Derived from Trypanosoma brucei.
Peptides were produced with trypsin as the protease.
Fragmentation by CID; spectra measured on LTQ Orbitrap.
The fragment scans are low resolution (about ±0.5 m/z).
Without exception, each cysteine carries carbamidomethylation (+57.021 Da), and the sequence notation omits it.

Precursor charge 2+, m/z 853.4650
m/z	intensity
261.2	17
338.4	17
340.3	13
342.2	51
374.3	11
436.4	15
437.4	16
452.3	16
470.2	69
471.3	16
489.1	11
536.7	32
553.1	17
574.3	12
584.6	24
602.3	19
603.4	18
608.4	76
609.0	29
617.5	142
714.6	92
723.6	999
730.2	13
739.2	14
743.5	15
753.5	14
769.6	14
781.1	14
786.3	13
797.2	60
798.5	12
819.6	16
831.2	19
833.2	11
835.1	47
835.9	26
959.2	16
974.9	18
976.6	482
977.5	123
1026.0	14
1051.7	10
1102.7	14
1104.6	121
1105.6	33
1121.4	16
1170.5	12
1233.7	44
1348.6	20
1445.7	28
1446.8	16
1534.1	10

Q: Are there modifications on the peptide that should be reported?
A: No, none.

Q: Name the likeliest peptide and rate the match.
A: LFPDEKPETIVVYR (99%)

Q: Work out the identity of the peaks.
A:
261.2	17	?
338.4	17	?
340.3	13	?
342.2	51	?
374.3	11	?
436.4	15	?
437.4	16	?
452.3	16	?
470.2	69	?
471.3	16	?
489.1	11	?
536.7	32	?
553.1	17	?
574.3	12	?
584.6	24	?
602.3	19	?
603.4	18	?
608.4	76	y10-H2O^2
609.0	29	?
617.5	142	y10^2
714.6	92	y12-H2O^2
723.6	999	y12^2
730.2	13	?
739.2	14	?
743.5	15	?
753.5	14	?
769.6	14	?
781.1	14	?
786.3	13	?
797.2	60	y13^2
798.5	12	?
819.6	16	?
831.2	19	?
833.2	11	?
835.1	47	?
835.9	26	?
959.2	16	?
974.9	18	?
976.6	482	y8
977.5	123	y8 M+1
1026.0	14	?
1051.7	10	?
1102.7	14	?
1104.6	121	y9
1105.6	33	y9 M+1
1121.4	16	?
1170.5	12	?
1233.7	44	y10
1348.6	20	?
1445.7	28	y12
1446.8	16	y12 M+1
1534.1	10	?

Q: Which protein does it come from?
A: Bloodstream-specific protein 2 (BS2, P12865), residues 182 to 195.

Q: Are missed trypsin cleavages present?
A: None present.

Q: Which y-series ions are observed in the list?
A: y8, y9, y10, y12 and y13.

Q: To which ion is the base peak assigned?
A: m/z 723.6 is identified as y12^2, representing the last 12 residues (PDEKPETIVVYR), charge 2+.